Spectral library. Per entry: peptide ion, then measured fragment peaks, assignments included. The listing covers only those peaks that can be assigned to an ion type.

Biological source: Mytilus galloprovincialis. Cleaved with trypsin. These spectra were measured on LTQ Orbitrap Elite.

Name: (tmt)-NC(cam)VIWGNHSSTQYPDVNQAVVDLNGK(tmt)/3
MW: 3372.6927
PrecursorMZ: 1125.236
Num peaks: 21
110.0710 460 imm(H)
213.0862 87 int(PD)
230.1693 101 cleaved tag
426.1978 145 int(PDVN)
433.2959 137 y2
547.3394 360 y3
575.3167 126 a3
603.3112 679 b3
625.2933 123 int(PDVNQA)
660.4210 151 y4
716.3940 793 b4
775.4480 380 y5
874.5200 761 y6
902.4725 505 b5
959.4874 366 b6
973.5747 261 y7
1044.6195 276 y8
1073.5349 999 b7
1286.7100 184 y10
1597.8534 384 y13
1613.7533 197 b12
Probability correct: 0.99

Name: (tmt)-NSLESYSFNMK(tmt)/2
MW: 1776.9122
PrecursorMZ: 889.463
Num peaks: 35
120.0810 57 imm(F)
136.0760 66 imm(Y)
230.1697 999 cleaved tag
316.2173 108 a1
344.2128 372 b1
376.2755 262 y1
403.2502 171 a2
431.2445 389 b2
507.3160 210 y2
516.3330 181 a3
544.3290 197 b3
621.3583 264 y3
645.3782 124 a4
673.3716 465 b4
732.4076 73 a5
742.3938 71 b5-H2O
743.3833 79 b5-NH3
760.4037 424 b5
768.4308 162 y4
837.4456 37 y5-H2O
855.4576 276 y5
895.4754 167 a6
905.4559 107 b6-H2O
923.4730 138 b6
982.5009 68 a7
992.4832 147 b7-H2O
1010.4962 361 b7
1018.5184 115 y6
1105.5491 291 y7
1129.5662 94 a8
1157.5671 67 b8
1216.5754 58 y8-H2O
1234.5974 180 y8
1271.6022 256 b9
1402.6396 77 b10
Probability correct: 0.99